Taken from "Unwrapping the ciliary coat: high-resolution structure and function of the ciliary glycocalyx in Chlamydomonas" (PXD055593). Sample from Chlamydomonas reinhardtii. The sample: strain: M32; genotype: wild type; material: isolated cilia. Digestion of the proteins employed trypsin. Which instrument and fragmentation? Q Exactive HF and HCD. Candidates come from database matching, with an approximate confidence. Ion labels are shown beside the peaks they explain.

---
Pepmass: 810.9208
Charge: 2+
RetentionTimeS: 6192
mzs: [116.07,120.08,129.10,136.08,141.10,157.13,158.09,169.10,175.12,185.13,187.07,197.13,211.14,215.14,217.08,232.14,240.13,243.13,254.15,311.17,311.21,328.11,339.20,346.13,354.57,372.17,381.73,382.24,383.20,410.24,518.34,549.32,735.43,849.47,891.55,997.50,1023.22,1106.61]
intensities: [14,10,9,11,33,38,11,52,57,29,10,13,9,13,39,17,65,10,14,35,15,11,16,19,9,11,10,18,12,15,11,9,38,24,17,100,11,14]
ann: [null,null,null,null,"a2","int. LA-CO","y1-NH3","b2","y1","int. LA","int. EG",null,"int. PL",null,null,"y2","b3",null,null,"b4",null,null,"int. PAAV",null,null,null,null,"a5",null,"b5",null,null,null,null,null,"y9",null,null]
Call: APAAVVDPLAPEEEGR
How sure: strong, 90%
PTMs: none; Molecular formula: C70H113N19O25; Theoretical neutral mass: 1619.8155 Da; Precursor mass error: +7.1 ppm; Explained intensity: 59%; Bonds covered: 7 of 15; Protein match: Uncharacterized protein (CHLRE_01g025400v5, A0A2K3E6E5); Location: 1613-1628; Species: Chlamydomonas reinhardtii; Precursor neutral mass: 1619.827 Da